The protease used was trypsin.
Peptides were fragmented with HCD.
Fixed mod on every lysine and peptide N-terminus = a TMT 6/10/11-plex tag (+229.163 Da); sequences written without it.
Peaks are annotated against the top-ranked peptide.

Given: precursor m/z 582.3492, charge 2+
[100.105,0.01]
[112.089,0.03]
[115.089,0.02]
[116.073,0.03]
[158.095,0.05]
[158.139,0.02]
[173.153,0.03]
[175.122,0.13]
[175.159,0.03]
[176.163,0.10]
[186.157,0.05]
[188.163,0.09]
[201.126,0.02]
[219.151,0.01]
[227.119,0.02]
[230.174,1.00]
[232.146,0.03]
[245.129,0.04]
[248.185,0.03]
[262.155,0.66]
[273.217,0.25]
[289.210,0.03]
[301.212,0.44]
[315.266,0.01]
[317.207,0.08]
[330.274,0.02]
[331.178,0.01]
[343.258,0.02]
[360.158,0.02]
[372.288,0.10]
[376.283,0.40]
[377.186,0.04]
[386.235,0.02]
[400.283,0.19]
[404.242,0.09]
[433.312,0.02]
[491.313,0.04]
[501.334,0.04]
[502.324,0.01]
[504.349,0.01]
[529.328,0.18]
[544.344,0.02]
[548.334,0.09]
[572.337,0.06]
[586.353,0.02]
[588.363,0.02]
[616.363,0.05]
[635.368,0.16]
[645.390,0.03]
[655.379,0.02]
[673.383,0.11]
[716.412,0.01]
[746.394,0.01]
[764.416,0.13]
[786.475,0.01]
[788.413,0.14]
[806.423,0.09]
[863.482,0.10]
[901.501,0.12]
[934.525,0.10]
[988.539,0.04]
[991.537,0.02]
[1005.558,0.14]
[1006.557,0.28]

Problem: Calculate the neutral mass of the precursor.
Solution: It comes to 1162.684 Da, via (m/z − 1.00728) × 2.

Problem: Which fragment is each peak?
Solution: 230.174 cleaved tag, 273.217 a1, 301.212 b1, 372.288 a2, 376.283 y1, 400.283 b2, 491.313 y2, 501.334 a3, 529.328 b3, 548.334 y3, 588.363 a4, 616.363 b4, 635.368 y4, 645.390 a5, 655.379 b5-H2O, 673.383 b5, 746.394 y5-H2O, 764.416 y5, 788.413 b6, 863.482 y6

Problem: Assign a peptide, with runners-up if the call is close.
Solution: AVESGDK
Probability: 90%
Alternative assignments: none

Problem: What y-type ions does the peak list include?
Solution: y1, y2, y3, y4, y5 and y6.